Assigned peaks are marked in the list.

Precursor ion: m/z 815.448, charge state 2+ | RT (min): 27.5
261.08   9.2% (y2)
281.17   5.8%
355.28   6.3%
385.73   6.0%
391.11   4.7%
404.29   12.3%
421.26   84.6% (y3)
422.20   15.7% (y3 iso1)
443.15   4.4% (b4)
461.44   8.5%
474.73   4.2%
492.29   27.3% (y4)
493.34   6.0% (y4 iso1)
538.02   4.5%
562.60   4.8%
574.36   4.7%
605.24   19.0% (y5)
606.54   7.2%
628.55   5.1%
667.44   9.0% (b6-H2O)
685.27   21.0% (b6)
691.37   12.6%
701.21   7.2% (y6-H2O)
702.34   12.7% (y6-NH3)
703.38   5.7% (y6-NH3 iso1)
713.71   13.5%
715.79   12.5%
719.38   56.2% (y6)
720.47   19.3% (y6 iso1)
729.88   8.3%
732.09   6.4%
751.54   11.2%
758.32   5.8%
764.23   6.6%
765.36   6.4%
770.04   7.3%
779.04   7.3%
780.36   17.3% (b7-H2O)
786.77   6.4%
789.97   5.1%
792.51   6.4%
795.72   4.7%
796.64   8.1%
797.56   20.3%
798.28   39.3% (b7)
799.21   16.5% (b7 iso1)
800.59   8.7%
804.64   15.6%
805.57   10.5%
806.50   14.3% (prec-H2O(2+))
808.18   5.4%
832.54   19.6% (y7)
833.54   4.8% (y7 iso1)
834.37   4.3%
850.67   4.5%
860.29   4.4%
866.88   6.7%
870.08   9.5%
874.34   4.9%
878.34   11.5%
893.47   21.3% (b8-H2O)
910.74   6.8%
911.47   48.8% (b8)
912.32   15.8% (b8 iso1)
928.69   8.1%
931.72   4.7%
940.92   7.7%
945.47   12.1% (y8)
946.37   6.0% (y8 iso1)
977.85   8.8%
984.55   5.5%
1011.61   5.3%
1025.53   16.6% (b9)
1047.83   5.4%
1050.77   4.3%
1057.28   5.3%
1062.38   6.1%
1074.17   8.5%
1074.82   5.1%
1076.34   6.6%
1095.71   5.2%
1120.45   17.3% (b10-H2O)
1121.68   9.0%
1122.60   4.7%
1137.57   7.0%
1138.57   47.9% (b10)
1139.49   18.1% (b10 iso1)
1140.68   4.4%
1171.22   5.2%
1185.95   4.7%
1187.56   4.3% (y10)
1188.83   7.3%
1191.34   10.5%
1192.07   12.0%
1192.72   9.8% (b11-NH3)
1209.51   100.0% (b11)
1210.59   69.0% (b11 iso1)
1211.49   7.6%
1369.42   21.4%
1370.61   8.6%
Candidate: LETVLELINIAC[Carbamidomethyl]NK (confidence 99%)
Mods: carbamidomethylation on C12
Cleavages seen: 8 of 13
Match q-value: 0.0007
Source protein: Serine hydroxymethyltransferase (LEL_01586, A0A168KRC8)
Measured neutral mass: 1628.881 Da

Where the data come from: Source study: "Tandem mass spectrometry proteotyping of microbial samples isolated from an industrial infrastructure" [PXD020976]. Cleavage enzyme: trypsin. Recorded on LTQ Orbitrap. The fragment scans are low resolution (about ±0.5 m/z).